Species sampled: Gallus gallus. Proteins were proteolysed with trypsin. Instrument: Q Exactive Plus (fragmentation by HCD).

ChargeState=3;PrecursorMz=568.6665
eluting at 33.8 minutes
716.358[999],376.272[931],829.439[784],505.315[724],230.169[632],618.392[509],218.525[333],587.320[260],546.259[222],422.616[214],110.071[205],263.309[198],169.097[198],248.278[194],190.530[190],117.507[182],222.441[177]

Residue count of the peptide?
11 amino acid residues.

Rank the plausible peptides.
(tmt)-ELDELVSALEK(tmt)
Probability: 0.99

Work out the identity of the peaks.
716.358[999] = b4,376.272[931] = y1,829.439[784] = b5,505.315[724] = y2,230.169[632] = cleaved tag,618.392[509] = y3,218.525[333] = ?,587.320[260] = b3,546.259[222] = ?,422.616[214] = ?,110.071[205] = ?,263.309[198] = ?,169.097[198] = ?,248.278[194] = ?,190.530[190] = ?,117.507[182] = ?,222.441[177] = ?

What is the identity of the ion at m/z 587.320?
Identity of m/z 587.320: b3 - the first 3 residues (ELD), charge 1+.